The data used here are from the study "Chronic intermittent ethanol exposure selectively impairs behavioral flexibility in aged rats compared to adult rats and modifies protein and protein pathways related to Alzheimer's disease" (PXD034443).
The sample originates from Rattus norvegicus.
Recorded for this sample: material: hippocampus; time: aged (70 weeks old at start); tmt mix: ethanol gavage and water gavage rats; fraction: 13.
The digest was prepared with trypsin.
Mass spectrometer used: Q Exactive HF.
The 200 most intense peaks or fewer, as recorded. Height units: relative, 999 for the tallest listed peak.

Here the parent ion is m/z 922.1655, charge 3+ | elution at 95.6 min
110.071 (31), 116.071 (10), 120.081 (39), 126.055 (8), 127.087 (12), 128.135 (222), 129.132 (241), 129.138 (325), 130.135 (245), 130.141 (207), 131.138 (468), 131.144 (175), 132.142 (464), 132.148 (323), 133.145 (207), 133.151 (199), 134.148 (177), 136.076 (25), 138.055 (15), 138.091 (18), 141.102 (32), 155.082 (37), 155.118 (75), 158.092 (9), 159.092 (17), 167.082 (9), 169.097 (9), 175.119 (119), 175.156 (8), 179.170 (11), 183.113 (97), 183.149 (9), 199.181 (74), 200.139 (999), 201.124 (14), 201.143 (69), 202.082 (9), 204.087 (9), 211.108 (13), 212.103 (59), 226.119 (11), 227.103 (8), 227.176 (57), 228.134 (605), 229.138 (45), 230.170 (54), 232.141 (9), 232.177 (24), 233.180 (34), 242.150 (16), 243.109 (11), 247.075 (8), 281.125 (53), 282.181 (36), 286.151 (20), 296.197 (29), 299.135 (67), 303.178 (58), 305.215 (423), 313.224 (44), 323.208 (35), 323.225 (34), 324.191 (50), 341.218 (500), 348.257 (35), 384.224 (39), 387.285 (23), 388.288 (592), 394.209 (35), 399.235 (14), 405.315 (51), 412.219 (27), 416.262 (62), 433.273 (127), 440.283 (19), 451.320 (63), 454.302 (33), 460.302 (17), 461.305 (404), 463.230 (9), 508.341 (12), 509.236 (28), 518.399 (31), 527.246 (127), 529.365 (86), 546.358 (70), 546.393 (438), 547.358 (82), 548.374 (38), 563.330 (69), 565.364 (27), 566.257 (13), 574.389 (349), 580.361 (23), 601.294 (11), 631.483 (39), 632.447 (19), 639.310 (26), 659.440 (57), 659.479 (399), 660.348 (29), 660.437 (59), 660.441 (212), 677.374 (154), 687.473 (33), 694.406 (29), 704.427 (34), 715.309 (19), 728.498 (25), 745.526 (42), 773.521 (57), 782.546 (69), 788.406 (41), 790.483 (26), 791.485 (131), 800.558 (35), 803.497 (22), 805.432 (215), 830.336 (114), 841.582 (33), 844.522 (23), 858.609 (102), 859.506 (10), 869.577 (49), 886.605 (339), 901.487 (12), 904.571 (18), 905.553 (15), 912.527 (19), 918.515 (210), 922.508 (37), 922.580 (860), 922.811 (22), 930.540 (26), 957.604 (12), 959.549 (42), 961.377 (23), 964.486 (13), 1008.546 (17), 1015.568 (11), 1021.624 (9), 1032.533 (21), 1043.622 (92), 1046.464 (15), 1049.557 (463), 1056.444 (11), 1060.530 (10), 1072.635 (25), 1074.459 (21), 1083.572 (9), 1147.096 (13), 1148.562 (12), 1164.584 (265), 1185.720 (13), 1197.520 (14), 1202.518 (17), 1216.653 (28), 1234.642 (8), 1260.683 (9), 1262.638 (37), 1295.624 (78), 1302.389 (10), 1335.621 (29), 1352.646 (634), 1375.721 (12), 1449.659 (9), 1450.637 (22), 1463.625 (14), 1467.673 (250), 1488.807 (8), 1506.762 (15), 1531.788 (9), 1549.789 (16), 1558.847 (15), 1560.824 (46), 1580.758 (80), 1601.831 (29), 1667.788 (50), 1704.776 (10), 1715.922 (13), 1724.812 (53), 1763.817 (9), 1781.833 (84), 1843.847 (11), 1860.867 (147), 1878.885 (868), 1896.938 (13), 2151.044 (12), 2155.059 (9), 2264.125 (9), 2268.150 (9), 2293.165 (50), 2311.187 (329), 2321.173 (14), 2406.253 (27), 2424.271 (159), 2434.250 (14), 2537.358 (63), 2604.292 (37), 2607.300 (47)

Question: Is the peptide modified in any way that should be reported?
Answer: Yes, the peptide bears a TMTpro tag on K5.

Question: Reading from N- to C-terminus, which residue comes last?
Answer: Arginine, R.

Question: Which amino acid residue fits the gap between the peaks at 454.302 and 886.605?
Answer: The residue mass of lysine (K) with a TMTpro tag is 432.302, which matches the gap of 432.303.

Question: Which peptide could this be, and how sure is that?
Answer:
  NLILK(tmtpro)PGGSLDGMDMLQNFLQR (0.99)

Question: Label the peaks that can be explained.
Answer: 175.119 [y1] | 303.178 [y2] | 416.262 [y3] | 563.330 [y4] | 677.374 [y5] | 805.432 [y6] | 918.515 [y7] | 1049.557 [y8] | 1164.584 [y9] | 1295.624 [y10] | 1352.646 [y11] | 1467.673 [y12] | 1580.758 [y13] | 1667.788 [y14] | 1724.812 [y15] | 1781.833 [y16] | 1878.885 [y17] | 2311.187 [y18] | 2424.271 [y19] | 2537.358 [y20] | 228.134 [b2] | 341.218 [b3] | 454.302 [b4] | 886.605 [b5] | 1715.922 [b14] | 158.092 [y1-NH3] | 286.151 [y2-NH3] | 399.235 [y3-NH3] | 660.348 [y5-NH3] | 788.406 [y6-NH3] | 901.487 [y7-NH3] | 1032.533 [y8-NH3] | 639.310 [y10-H2O^2+] | 1335.621 [y11-NH3] | 1449.659 [y12-H2O] | 1450.637 [y12-NH3] | 1763.817 [y16-H2O] | 1860.867 [y17-H2O] | 2293.165 [y18-H2O] | 1147.096 [y18-H2O^2+] | 2406.253 [y19-H2O] | 211.108 [b2-NH3] | 323.208 [b3-H2O] | 324.191 [b3-NH3] | 869.577 [b5-NH3] | 200.139 [a2] | 313.224 [a3] | 858.609 [a5] | 127.087 [internal PG-CO] | 155.082 [internal PG] | 183.113 [internal SL-H2O] | 199.181 [internal LI-CO] | 201.124 [internal SL] | 202.082 [internal GGS] | 212.103 [internal PGG] | 227.176 [internal LI] | 242.150 [internal LQ] | 243.109 [internal QN] | 247.075 [internal MD] | 299.135 [internal PGGS] | 412.219 [internal PGGSL] | 518.399 [internal LK(tmtpro)-CO] | 527.246 [internal PGGSLD] | 546.393 [internal LK(tmtpro)] | 659.479 [internal ILK(tmtpro)] | 120.081 [immonium F] | 305.215 [intact tag] | 128.135 [tag reporter] | 129.132 [tag reporter] | 129.138 [tag reporter] | 130.135 [tag reporter] | 130.141 [tag reporter] | 131.138 [tag reporter] | 131.144 [tag reporter] | 132.142 [tag reporter] | 132.148 [tag reporter] | 133.145 [tag reporter] | 133.151 [tag reporter] | 134.148 [tag reporter] | 201.143 [a2 isotope] | 229.138 [b2 isotope]

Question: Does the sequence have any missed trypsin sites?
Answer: Missed sites: 0.

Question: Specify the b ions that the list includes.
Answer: b2, b3, b4, b5 and b14.